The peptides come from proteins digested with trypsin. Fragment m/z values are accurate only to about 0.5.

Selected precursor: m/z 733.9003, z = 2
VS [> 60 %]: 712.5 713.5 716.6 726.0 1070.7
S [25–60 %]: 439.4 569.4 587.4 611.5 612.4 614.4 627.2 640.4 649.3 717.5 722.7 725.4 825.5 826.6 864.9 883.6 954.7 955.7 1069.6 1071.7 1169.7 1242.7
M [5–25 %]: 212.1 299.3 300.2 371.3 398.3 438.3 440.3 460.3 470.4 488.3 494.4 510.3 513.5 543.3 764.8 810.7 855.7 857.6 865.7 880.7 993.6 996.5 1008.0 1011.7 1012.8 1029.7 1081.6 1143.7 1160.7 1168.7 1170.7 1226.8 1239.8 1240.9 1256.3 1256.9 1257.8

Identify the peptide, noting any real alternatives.
LGQVDEITTANIGK(+8.01) (prob. 0.99)

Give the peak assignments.
212.1: y2 | 299.3: b3 | 398.3: b4 | 439.4: y4 | 440.3: y4 M+1 | 510.3: y5 | 513.5: b5 | 611.5: y6 | 614.4: a6 | 712.5: y7 | 825.5: y8 | 954.7: y9 | 1011.7: b10-NH3 | 1069.6: y10 | 1168.7: y11

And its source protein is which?
Peptidase M20/M25/M40 family protein (NWMN_1418, A0A0H3K8A2), residues 218 to 231.